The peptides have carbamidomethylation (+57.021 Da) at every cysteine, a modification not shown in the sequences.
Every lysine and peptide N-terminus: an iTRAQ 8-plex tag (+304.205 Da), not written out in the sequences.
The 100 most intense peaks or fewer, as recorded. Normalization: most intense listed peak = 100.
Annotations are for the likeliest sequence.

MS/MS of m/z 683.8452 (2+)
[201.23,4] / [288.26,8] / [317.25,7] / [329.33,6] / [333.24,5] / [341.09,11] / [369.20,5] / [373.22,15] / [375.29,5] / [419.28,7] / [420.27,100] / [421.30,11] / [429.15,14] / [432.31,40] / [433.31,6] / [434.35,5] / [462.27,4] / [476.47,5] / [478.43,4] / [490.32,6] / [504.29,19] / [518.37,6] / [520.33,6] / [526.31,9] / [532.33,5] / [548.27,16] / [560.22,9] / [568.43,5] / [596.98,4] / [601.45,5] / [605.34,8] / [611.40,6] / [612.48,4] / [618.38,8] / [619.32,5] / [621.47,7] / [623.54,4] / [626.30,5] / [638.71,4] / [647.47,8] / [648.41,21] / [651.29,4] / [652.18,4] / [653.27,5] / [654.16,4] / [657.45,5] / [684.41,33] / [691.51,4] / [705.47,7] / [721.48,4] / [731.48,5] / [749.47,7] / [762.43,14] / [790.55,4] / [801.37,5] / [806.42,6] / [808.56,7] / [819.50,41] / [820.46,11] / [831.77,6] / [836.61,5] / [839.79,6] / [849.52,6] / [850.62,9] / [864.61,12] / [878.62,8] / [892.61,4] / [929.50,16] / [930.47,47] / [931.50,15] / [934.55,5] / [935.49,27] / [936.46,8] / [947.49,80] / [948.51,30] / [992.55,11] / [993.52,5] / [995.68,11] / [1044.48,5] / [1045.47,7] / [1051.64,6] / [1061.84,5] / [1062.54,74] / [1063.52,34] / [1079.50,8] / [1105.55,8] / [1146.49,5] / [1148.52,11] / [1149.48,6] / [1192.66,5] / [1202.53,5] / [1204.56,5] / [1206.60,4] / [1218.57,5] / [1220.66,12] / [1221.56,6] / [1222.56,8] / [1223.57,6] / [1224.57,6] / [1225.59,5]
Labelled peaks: 375.29 -> y3 +LSR, 432.31 -> y4 +G, 618.38 -> y6 +GE, 705.47 -> y7 +S, 762.43 -> y8 +G, 819.50 -> y9 +G, 947.49 -> y10 +Q, 420.27 -> b1 +D, 548.27 -> b2 +Q, 605.34 -> b3 +G, 749.47 -> b5 +GS, 806.42 -> b6 +G, 935.49 -> b7 +E, 992.55 -> b8 +G, 1105.55 -> b9 +L, 1192.66 -> b10 +S, 801.37 -> y9-H2O, 929.50 -> y10-H2O, 930.47 -> y10-NH3, 731.48 -> b5-H2O, 520.33 -> a2, 421.30 -> b1 isotope, 433.31 -> y4 isotope, 820.46 -> y9 isotope, 931.50 -> y10-NH3 isotope, 936.46 -> b7 isotope, 948.51 -> y10 isotope, 993.52 -> b8 isotope
Matches:
1. DQGGSGEGLSR [0.99]
Theoretical neutral mass: 1365.6791 Da | Matched intensity: 48% | Neutral mass: 1365.676 Da | Stretches of unproven order: none

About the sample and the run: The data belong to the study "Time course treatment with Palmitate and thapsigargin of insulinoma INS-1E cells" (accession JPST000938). Organism: Rattus rattus. Sample conditions: material: INS-1E insulinoma cells; strain: INS-1E. The protein sample was treated with trypsin for digestion. Mass spectrometer: LTQ Orbitrap Velos. Fragmentation method: CID. Fragment masses are of low resolution, good to about 0.5 m/z.